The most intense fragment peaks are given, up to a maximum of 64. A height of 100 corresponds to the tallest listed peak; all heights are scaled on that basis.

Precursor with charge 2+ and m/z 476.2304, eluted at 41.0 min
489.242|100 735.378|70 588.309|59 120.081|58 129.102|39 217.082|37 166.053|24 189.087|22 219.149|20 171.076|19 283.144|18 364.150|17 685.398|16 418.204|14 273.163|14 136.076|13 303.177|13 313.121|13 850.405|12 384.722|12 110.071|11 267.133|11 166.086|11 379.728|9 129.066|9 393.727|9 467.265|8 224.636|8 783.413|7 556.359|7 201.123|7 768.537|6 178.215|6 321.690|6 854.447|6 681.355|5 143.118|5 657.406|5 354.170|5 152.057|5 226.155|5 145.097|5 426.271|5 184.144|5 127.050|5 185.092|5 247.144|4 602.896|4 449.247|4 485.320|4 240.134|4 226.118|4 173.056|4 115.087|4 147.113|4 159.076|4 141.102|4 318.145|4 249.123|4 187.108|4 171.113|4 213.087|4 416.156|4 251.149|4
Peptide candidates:
- TDFVADRAG (confidence 0.99)
Explained intensity: 53%
Protein's organism: Homo sapiens
Measured neutral mass: 950.446 Da
Order taken from the database: R7-G9
Peak labels: 489.24 y5, 735.38 y7, 588.31 y6, 120.08 imm F, 217.08 b2, 189.09 a2, 219.15 int(FV-CO), 364.15 b3, 418.20 y4, 303.18 y3, 850.41 y8, 129.07 y2-H2O, 143.12 int(VA-CO), 247.14 int(FV), 171.11 int(VA)

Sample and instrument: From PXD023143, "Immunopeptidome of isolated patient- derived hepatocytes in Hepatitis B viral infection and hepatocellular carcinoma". Taxon: Homo sapiens. Experimental condition: extract: HLA-I bound peptides (immunoprecipitation). The analysis was done without digesting the sample with a protease. Instrument and fragmentation method: Orbitrap Fusion Lumos, HCD.